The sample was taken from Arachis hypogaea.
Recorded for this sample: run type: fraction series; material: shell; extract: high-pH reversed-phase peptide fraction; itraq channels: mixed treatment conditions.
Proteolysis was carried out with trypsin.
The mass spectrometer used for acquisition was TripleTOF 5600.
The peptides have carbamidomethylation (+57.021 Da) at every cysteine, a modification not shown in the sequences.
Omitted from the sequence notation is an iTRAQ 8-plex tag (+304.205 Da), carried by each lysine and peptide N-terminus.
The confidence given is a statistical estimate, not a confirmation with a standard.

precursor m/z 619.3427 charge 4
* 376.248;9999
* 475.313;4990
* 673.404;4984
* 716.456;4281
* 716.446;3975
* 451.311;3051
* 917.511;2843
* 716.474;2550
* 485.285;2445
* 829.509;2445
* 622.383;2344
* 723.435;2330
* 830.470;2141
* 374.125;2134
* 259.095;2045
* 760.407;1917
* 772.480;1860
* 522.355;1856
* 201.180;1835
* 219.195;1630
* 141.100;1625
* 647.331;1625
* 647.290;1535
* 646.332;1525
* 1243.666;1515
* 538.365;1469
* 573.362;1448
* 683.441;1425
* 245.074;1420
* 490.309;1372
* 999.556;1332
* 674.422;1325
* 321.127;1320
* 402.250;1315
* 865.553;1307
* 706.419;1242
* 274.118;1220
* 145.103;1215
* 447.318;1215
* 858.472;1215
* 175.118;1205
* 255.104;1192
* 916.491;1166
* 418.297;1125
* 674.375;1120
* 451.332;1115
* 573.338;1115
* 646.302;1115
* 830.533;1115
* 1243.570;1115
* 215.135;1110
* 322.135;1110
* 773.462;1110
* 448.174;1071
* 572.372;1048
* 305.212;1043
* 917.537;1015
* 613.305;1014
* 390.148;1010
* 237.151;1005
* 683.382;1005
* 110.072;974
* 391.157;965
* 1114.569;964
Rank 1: AVFTFEDEITSTLPPAK (confident, 99%)
Molecular formula: C100[13C]14H180N24[15N]2O34; Calculated monoisotopic mass: 2473.3566 Da; Precursor error: -6.0 ppm; Matched intensity: 29%; Cleavages seen: 9 of 16; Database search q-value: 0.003; Species: Arachis hypogaea; Observed mass: 2473.342 Da
Interpreted peaks: y1 (451.311), y2 (522.355), y4 (716.456), b1 (376.248), b2 (475.313), b3 (622.383), b4 (723.435), b6 (999.556), b7 (1114.569), a2 (447.318), whole tag (305.212)